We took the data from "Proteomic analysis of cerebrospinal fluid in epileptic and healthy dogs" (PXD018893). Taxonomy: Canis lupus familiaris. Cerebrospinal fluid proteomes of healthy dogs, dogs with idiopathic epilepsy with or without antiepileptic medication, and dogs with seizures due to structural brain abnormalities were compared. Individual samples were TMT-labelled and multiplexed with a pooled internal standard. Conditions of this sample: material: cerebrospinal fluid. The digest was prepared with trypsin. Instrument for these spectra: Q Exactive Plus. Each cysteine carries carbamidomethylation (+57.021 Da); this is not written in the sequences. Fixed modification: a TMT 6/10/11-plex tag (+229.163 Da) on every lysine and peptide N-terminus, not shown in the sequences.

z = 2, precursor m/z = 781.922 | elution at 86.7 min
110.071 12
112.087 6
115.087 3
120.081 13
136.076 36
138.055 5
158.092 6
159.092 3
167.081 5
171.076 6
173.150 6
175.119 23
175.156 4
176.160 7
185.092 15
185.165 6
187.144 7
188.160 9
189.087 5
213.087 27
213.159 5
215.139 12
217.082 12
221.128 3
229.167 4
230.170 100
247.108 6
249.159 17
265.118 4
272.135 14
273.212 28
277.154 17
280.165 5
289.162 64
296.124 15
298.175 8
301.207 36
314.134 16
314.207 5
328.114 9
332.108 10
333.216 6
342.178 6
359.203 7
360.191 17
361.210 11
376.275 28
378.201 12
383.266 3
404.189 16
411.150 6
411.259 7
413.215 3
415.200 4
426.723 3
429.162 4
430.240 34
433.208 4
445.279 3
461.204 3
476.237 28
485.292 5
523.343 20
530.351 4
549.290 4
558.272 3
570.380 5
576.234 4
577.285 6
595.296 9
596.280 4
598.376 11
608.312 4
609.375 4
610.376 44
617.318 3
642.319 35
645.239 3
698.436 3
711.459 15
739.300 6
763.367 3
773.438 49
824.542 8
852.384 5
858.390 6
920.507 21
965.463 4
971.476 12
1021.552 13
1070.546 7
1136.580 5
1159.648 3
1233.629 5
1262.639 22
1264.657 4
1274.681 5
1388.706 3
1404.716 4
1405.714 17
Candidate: APSLLIYGDDNR [near certain, 99%]
Molecular formula: C66[13C]4H112N17[15N]O22
Calculated monoisotopic mass: 1561.8303 Da
Share of listed intensity explained: 38%
Bond coverage: 9 of 11
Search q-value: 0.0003
Order not fixed by the main ion series: P2-S3, G8-D9
Ion assignments: 230.17 cleaved tag, 289.16 y2, 136.08 imm Y, 301.21 b1, 273.21 a1, 175.12 y1, 1262.64 y11, 404.19 y3, 711.46 b5, 272.14 y2-NH3, 598.38 b4, 298.18 int(PSL), 824.54 b6, 411.26 int(PSLL), 739.30 y6, 158.09 y1-NH3, 112.09 imm R-NH3, 1274.68 b10, 485.29 b3, 852.38 y7, 314.21 int(SLL), 570.38 a4, 280.17 int(PSL-H2O), 965.46 y8, 576.23 y5, 1159.65 b9